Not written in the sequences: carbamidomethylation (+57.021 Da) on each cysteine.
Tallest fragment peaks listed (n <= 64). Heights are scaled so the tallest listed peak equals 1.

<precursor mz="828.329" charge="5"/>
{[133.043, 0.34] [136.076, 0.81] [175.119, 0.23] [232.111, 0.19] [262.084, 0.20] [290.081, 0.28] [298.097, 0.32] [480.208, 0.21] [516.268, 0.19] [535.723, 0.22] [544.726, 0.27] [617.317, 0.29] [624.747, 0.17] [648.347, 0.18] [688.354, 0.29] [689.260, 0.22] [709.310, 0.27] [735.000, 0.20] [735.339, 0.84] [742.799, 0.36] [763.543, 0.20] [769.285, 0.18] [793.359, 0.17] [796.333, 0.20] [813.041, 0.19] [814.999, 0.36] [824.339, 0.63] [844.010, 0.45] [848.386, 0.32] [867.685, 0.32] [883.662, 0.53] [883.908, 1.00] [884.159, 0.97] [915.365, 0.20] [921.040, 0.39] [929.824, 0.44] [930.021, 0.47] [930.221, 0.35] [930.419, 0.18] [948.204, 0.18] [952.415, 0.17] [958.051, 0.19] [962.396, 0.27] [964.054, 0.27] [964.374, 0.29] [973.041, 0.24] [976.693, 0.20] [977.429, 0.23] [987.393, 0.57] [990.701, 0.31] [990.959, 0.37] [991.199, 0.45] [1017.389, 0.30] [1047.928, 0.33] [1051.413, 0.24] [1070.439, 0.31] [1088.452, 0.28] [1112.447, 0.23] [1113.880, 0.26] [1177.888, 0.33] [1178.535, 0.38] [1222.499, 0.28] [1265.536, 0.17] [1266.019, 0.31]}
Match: CHPGTGVDYTCECASGYQGDGRNCVDEN(+0.98)ECATGFHR - tentative, 45%; else CHPGTGVDYTCECASGYQGDGRN(+0.98)CVDENECATGFHR - doubtful, 25%; else CHPGTGVDYTCECASGYQGDGRNCVDENECATGFHR isolated at M+1 - doubtful, 20%
Protein: Nidogen-2 (NID2, Q14112)
Location: 776-811
Species: Homo sapiens
Annotated peaks for the first candidate: 175.12 y1, 516.27 y4, 617.32 y5, 688.35 y6, 848.39 y7, 977.43 y8, 1047.93 y18 2+, 815.00 y21 3+, 844.01 y22 3+, 867.69 y23 3+, 921.04 y24 3+, 964.05 y25 3+, 1017.39 y26 3+, 298.10 b2, 709.31 b7, 824.34 b8, 987.39 b9, 1088.45 b10, 544.73 b10 2+, 624.75 b11 2+, 689.26 b12 2+, 769.29 b13 2+, 973.04 b26 3+, 480.21 y8-H2O 2+, 1070.44 b10-H2O, 535.72 b10-H2O 2+, 133.04 a1, 262.08 internal-TC, 290.08 internal-CE, 136.08 immonium Y

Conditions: Organism of origin: Homo sapiens. Experimental condition: material: FFPE prostate tissue; extract: whole cell protein extract; method: super-SILAC spike-in, SAX fractionation, Q Exactive. Cleavage enzyme: trypsin. Fragment ions were generated by HCD.